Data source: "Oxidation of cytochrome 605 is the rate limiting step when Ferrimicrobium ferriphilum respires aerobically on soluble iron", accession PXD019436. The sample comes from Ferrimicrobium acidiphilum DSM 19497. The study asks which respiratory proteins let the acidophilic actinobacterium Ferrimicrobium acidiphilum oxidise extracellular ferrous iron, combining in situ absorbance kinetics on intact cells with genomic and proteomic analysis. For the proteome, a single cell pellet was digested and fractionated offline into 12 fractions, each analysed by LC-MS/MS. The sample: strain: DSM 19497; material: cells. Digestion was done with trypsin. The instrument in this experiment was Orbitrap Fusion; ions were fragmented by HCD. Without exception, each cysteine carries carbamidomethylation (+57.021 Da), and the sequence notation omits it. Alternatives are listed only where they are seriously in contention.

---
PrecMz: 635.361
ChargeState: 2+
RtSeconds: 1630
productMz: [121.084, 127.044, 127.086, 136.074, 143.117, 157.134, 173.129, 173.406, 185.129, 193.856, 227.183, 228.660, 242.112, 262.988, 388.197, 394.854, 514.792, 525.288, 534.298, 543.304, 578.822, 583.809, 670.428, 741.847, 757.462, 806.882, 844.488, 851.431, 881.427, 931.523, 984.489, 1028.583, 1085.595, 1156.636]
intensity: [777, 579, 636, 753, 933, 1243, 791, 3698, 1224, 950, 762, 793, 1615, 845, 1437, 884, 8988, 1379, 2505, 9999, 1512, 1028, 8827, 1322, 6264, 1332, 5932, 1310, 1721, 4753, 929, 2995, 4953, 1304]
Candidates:
#1 LAGPSSSPTLLAR (0.99)
Bond coverage: 7 of 12
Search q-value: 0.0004
Specificity: one end was not made by the enzyme
Order not shown by the fragments: P8-R13
Peak identities:
- a2, 157.134
- b2, 185.129
- int. GPS, 242.112
- y10^2, 514.792
- y11-18^2, 534.298
- y11^2, 543.304
- y12^2, 578.822
- y6, 670.428
- y7, 757.462
- y8, 844.488
- y9, 931.523
- y10, 1028.583
- y11, 1085.595
- y12, 1156.636